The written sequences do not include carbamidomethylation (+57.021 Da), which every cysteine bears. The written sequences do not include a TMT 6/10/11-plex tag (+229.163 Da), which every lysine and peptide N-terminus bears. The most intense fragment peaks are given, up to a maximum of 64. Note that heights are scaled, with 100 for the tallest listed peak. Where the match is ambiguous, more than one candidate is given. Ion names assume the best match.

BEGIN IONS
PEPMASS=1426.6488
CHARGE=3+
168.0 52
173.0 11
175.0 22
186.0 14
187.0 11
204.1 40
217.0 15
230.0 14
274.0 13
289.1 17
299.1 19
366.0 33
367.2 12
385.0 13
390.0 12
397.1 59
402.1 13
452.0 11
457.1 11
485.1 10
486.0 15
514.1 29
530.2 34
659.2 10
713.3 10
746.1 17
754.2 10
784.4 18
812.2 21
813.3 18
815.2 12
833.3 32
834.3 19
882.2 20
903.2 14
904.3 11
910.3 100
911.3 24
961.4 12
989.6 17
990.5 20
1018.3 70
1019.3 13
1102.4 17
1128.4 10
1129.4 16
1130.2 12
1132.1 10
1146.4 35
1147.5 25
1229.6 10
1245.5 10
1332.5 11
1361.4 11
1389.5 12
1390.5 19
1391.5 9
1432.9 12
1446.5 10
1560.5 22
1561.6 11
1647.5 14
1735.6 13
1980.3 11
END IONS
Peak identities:
175.0	y1
289.1	y2
385.0	y3-NH3
397.1	b1
402.1	y3
530.2	y4
659.2	y5
713.3	b5-H3PO4
754.2	b4
812.2	b6-H3PO4
833.3	y7
834.3	y7 13C
910.3	b6
911.3	b6 13C
961.4	y8
989.6	y20++
1018.3	y9
1019.3	y9 13C
1128.4	y10-H2O
1129.4	y10-NH3
1130.2	y10-NH3 13C
1146.4	y10
1147.5	y10 13C
1245.5	y11
1332.5	y12
1389.5	y13
1446.5	y14
1560.5	y16
1561.6	y16 13C
1647.5	y17
Candidate: S(+79.97)PPYGVPTTSTPYEGPTEEPFSSGGGGSVQGQSSEQLNR (prob. 99%)
Chemical formula: C177[13C]4H275N47[15N]O70P | Monoisotopic mass: 4276.9277 Da | Explained intensity: 55% | Bonds covered: 19 of 38 | Residues the ladder does not order: P2-Y4, G5-V6, P7-E19, P20-S22

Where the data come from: Species of origin: Homo sapiens. Sample details: material: liver biopsy; clinical group: chronic hepatitis C virus infection; treatment: before and after direct-acting antiviral therapy mixed in TMT plex. Instrument of acquisition: Orbitrap Fusion. Low-resolution MS/MS; allow 0.5 m/z on fragment masses.